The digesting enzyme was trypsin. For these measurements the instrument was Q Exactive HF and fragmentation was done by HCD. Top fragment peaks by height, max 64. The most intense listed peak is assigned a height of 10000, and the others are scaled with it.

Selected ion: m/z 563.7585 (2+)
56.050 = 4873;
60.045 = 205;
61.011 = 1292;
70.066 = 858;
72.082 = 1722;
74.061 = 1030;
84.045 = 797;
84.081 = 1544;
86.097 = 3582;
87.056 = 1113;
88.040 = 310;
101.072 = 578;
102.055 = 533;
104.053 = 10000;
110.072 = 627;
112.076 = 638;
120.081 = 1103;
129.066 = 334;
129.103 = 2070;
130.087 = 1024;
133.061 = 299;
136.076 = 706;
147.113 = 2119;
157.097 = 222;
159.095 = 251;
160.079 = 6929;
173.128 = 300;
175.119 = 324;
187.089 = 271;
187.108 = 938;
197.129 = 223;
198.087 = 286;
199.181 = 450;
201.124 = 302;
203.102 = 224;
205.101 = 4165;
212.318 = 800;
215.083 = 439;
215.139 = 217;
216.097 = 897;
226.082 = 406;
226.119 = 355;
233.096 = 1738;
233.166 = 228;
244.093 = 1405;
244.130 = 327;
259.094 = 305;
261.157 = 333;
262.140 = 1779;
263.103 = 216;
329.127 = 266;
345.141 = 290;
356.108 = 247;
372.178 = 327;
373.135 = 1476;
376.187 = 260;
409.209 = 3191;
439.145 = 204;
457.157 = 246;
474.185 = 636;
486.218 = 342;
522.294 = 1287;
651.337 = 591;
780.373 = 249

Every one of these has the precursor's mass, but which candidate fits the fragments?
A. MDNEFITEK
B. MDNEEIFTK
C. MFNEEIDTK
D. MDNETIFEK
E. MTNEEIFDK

(E)
Matched ions (b and y): 1 for A, 1 for B, 1 for C, 1 for D and 7 for E.

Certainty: almost certain
Fragment annotation: imm. T 74.06 | imm. E-H2O 84.05 | imm. K-NH3 84.08 | imm. L/I 86.10 | imm. N 87.06 | imm. D 88.04 | imm. E 102.06 | imm. M 104.05 | imm. F 120.08 | y1-H2O 129.10 | y1-NH3 130.09 | y1 147.11 | int. TN-H2O 198.09 | a2 205.10 | b2-H2O 215.08 | int. TN 216.10 | int. NE-H2O 226.08 | b2 233.10 | int. NE 244.09 | y2-H2O 244.13 | int. EE 259.09 | y2 262.14 | int. FD 263.10 | b3-H2O 329.13 | int. TNE 345.14 | int. EEI 372.18 | int. NEE 373.14 | int. IFD 376.19 | y3 409.21 | int. TNEE 474.19 | int. NEEI 486.22 | y4 522.29 | y5 651.34 | y6 780.37